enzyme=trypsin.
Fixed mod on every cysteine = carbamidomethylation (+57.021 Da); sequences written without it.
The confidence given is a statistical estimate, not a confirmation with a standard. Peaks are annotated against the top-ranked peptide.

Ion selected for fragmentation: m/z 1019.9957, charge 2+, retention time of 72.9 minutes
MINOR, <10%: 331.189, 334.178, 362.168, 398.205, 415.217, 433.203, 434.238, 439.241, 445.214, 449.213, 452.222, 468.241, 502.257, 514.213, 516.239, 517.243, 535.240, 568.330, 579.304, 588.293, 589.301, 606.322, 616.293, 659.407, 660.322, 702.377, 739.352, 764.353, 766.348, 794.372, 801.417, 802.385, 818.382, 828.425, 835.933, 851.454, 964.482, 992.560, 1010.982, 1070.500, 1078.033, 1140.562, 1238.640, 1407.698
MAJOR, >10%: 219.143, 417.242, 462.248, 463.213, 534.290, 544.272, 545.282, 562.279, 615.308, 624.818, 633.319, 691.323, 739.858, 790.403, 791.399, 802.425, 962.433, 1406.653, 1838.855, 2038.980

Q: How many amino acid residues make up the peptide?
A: 19 amino acid residues.

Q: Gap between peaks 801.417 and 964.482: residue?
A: The difference is 163.065, which corresponds to tyrosine (Y), residue mass 163.063.

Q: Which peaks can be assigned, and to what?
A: y3 +ELR = 417.242, y6 +DGA = 660.322, y8 +AA = 802.385, y9 +C = 962.433, y13 = 1406.653, y14 2+ +A = 739.352, y17 +FDV = 1838.855, b4 = 463.213, b5 +V = 562.279, b6 +A = 633.319, b8 +PA = 801.417, b9 +Y = 964.482, b4-H2O = 445.214, b5-H2O = 544.272, b6-H2O = 615.308, a5 = 534.290, prec-H2O 2+ = 1010.982, prec = 2038.980, internal VFD = 362.168, internal FDVA = 433.203

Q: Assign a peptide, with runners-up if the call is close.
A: TVFDVAPAYLCAADGAELR - 99%

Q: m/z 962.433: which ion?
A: m/z 962.433, ion y9, the last 9 residues (CAADGAELR), charge 1+.